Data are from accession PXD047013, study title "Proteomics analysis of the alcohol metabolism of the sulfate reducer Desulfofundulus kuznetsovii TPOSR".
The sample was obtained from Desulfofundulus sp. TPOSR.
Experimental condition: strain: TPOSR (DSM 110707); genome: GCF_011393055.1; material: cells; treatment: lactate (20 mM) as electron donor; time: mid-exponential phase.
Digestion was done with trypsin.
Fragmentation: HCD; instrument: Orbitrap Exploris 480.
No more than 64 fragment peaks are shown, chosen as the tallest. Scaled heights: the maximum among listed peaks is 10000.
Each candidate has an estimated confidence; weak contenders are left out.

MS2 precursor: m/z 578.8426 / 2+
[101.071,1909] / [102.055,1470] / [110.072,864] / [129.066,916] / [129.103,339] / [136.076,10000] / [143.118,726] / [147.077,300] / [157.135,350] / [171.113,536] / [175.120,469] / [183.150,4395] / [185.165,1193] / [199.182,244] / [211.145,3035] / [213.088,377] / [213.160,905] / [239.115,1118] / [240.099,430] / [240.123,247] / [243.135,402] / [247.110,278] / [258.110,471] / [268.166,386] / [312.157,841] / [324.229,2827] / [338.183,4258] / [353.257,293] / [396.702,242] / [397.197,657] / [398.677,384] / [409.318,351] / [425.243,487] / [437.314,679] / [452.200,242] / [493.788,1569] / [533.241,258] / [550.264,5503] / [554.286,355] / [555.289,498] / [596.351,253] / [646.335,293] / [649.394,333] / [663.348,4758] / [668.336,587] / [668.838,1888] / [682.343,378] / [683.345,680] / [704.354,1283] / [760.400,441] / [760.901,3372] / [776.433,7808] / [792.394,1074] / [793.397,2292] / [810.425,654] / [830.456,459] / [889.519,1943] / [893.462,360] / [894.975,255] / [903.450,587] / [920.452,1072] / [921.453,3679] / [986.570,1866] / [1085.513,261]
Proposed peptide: VAPILLPDYR
ID confidence: confident, 99%
Modifications: none
Chemical formula: C55H89N13O14
Precursor mass error: +4.7 ppm
Assigned peaks: 136.076 -> immonium Y, 143.118 -> a2, 171.113 -> b2, 175.120 -> y1, 183.150 -> int. PI-CO, 211.145 -> int. PI, 213.088 -> int. PD, 268.166 -> b3, 324.229 -> int. PIL, 338.183 -> y2, 437.314 -> int. PILL, 493.788 -> y8++, 533.241 -> y4-NH3, 550.264 -> y4, 649.394 -> int. PILLPD, 663.348 -> y5, 776.433 -> y6, 889.519 -> y7, 986.570 -> y8